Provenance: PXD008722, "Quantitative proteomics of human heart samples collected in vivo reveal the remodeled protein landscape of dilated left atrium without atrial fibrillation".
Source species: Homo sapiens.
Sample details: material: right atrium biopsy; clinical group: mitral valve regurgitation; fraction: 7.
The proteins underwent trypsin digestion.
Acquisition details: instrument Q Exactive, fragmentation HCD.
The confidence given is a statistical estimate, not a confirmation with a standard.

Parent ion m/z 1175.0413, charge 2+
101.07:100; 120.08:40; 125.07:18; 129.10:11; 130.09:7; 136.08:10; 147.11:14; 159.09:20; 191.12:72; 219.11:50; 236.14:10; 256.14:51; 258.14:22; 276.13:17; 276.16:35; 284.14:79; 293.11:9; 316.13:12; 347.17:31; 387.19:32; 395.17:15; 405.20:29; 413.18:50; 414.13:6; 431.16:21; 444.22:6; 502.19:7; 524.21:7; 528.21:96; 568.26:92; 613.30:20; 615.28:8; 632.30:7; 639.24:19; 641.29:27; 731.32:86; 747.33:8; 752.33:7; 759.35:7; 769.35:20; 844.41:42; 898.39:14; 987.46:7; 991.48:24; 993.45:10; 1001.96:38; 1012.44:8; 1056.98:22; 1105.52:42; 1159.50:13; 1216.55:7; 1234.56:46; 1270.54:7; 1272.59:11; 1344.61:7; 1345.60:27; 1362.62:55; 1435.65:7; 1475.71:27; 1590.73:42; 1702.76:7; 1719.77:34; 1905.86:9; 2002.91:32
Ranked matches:
1. AFQPWEDIQENFLYYEEK, very high, 99%
PTMs: none
Formula: C111H149N23O34
Calculated mass: 2348.0637 Da
Species: Homo sapiens
Observed mass: 2348.068 Da
Annotation: immonium Q at 101.07, int. PWED at 528.21, y4 at 568.26, y5 at 731.32, int. PW at 284.14, a2 at 191.12, y10 at 1362.62, int. PW-CO at 256.14, b2 at 219.11, int. PWE at 413.18, y9 at 1234.56, y6 at 844.41, y12 at 1590.73, y8 at 1105.52, immonium F at 120.08, y15^2 at 1001.96, y2 at 276.16, y13 at 1719.77, y15 at 2002.91, y3-H2O at 387.19, b3 at 347.17, y3 at 405.20, int. PWEDI at 641.29, y10-NH3 at 1345.60, y11 at 1475.71, y7 at 991.48, y16-H2O^2 at 1056.98, y2-H2O at 258.14, int. WED at 431.16, immonium W at 159.09, int. PWEDIQ at 769.35, int. FQ at 276.13, int. PWE-H2O at 395.17, y1 at 147.11, int. WE at 316.13, y1-H2O at 129.10, y15-NH3^2 at 993.45, immonium Y at 136.08, y14 at 1905.86, int. YE at 293.11, y10-H2O at 1344.61, b6 at 759.35, y13-NH3 at 1702.76, b8 at 987.46, y9-H2O at 1216.55, y1-NH3 at 130.09, b4 at 444.22